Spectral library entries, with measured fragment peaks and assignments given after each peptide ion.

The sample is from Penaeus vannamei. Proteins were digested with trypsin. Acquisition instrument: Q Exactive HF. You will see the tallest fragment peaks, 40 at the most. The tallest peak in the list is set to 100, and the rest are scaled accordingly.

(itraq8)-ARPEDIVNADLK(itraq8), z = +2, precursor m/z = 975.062
110.07   11;
136.08   12;
141.09   14;
143.10   26;
145.10   31;
145.11   12;
147.11   10;
163.11   15;
175.12   15;
188.11   19;
201.18   100;
203.18   15;
219.19   75;
221.19   12;
293.11   10;
305.21   22 intact tag;
376.25   12 b1;
407.15   11;
451.32   56 y1;
490.32   10;
497.28   11;
532.35   18 b2;
556.32   27;
557.32   40;
564.40   70 y2;
565.42   10;
600.34   13 b8++;
693.37   40 b10++;
758.44   12 b4;
865.97   26;
873.47   52 b5;
966.58   19;
967.06   16;
1076.66   11 y7;
1385.73   69 b10;
1498.82   10 b11;
1516.84   13;
1644.92   52;
1730.94   20;
1807.03   11
Match probability: 0.99

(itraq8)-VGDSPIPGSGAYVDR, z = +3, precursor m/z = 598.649
101.07   9;
110.07   21;
136.08   14 imm Y;
141.09   9;
145.10   11;
147.11   10;
155.08   21 PG internal;
163.11   9;
175.12   41 y1;
183.15   11;
201.18   17;
203.18   9;
219.19   20;
221.19   11;
283.14   100;
305.21   17;
354.18   9;
368.23   21;
396.22   33;
404.28   35 b1;
439.26   12;
440.27   9;
441.27   17;
450.24   11;
451.31   12;
452.22   9 y9-H2O++;
461.23   29 y9++;
466.69   13;
467.26   19;
514.80   13;
576.33   30 b3;
645.35   52 b4-H2O;
663.36   67 b4;
680.33   9 y6;
760.41   11 b5;
767.36   19 y7;
824.39   43 y8;
845.51   11;
873.50   20 b6;
921.44   80 y9
Match probability: 0.99